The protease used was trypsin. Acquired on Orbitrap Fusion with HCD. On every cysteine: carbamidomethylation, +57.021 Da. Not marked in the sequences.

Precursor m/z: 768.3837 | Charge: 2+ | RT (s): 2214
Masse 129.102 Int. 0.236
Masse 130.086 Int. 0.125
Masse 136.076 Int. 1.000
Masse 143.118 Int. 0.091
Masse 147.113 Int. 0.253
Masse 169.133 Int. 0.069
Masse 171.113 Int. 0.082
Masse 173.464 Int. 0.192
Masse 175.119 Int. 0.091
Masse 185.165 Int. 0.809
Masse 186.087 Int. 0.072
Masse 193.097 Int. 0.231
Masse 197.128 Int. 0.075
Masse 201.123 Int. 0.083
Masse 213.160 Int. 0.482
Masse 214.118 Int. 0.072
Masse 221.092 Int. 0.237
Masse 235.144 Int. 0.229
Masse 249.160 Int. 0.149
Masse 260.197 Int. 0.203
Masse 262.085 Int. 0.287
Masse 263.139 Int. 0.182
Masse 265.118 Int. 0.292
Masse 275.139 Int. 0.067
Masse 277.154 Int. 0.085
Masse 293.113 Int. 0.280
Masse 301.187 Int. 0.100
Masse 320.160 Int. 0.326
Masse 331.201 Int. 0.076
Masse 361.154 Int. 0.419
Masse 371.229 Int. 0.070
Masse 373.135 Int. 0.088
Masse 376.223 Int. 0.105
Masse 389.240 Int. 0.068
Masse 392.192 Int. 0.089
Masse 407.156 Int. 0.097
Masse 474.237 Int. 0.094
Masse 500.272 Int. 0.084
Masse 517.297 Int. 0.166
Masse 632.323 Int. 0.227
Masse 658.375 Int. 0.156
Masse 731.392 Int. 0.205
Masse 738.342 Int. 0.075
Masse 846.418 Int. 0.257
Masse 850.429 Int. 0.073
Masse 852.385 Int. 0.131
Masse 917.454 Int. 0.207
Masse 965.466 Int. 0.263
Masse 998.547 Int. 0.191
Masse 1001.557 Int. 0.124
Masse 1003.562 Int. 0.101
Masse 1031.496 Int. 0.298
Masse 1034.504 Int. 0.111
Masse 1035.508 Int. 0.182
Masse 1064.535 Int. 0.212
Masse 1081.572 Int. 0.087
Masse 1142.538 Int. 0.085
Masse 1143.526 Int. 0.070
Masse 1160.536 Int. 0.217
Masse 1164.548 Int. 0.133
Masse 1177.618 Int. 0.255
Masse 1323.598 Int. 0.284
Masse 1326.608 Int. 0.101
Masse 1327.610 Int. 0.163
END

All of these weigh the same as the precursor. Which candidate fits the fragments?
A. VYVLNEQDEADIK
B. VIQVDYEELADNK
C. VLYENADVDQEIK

Final answer: C, VLYENADVDQEIK.

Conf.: confident, 99%
Peak assignments: y1-H2O (129.102), y1-NH3 (130.086), Y immonium (136.076), y1 (147.113), a2 (185.165), internal NA (186.087), b2 (213.160), internal LY-CO (249.160), y2 (260.197), internal YE-CO (265.118), internal LY (277.154), internal YE (293.113), y3-H2O (371.229), internal DQE (373.135), b3 (376.223), y3 (389.240), internal YEN (407.156), y4-NH3 (500.272), y4 (517.297), y5 (632.323), y6 (731.392), y7 (846.418), y8 (917.454), y9 (1031.496), y10-H2O (1142.538), y10 (1160.536), y11 (1323.598)